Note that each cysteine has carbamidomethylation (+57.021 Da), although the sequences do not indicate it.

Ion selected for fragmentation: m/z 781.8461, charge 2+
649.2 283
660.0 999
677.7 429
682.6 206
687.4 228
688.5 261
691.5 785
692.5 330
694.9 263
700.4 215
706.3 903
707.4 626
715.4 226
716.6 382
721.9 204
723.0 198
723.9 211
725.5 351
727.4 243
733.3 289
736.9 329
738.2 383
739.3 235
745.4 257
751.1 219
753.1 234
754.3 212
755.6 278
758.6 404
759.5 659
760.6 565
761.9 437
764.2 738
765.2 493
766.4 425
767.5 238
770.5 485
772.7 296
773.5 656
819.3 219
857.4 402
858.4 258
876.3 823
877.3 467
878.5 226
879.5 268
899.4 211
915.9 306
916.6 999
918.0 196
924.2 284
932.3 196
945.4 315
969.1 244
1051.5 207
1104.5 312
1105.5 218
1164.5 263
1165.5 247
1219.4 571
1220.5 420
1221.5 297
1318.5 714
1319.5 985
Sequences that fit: {"IMVDDLGIGDLGCY and a sodium ion in place of a proton (+21.982 Da), position not fixed by the fragments": "90%"}
Precursor neutral mass: 1561.678 Da
Fragment matches: y6 at 706.3 | y8 at 876.3 | y12 at 1318.5 | y11 at 1219.4 | y8+i at 877.3 | y11+i at 1220.5 | b8 at 857.4 | y10 at 1104.5 | parent-H2O^2 at 772.7 | y5 at 649.2 | b11 at 1164.5 | b8+i at 858.4 | b6 at 687.4 | y7 at 819.3 | y10+i at 1105.5 | b10 at 1051.5

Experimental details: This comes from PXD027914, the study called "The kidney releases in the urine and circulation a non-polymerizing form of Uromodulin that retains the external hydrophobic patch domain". Species: Homo sapiens. Experimental condition: method: Orbitrap Fusion Lumos, chymotrypsin digest, CID. Enzyme used for proteolysis: chymotrypsin. Fragmentation technique: CID. Low-resolution MS/MS; allow 0.5 m/z on fragment masses.